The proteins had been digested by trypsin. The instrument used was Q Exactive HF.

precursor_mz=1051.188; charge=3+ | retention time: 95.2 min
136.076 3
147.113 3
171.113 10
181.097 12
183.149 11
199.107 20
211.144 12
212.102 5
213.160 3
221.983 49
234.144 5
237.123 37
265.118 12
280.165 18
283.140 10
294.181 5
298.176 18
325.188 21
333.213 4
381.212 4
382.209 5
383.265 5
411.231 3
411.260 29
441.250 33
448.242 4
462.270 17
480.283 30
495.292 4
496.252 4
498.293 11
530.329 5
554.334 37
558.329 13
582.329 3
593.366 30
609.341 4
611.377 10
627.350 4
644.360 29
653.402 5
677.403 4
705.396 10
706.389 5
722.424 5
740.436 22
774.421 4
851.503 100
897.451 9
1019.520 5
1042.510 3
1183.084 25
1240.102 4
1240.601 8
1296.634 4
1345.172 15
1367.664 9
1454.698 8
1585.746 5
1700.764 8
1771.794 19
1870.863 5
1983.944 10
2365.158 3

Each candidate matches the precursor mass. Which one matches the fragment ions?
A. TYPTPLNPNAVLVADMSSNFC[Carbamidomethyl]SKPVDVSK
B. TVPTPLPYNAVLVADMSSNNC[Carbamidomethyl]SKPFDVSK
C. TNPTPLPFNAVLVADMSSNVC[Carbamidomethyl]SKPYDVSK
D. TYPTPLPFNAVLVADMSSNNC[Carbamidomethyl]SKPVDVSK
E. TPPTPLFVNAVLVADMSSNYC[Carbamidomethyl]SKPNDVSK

Result: A, TYPTPLNPNAVLVADMSSNFC[Carbamidomethyl]SKPVDVSK. The b and y ions that match come to 19 for A, 5 for B, 5 for C, 10 for D and 6 for E.

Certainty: 99%
Explained peaks: imm. Y 136.076; y1 147.113; y2 234.144; a2 237.123; b2 265.118; int PNA 283.140; int PLN 325.188; y3 333.213; int PNAV 382.209; int AVLV 383.265; y4 448.242; int PNAVL 495.292; y6 644.360; y9 1019.520; y22++ 1183.084; y23++ 1240.102; y23++ iso1 1240.601; y24++ 1296.634; y25++ 1345.172; y12 1367.664; y13 1454.698; y14 1585.746; y15 1700.764; y16 1771.794; y17 1870.863; y18 1983.944; y22 2365.158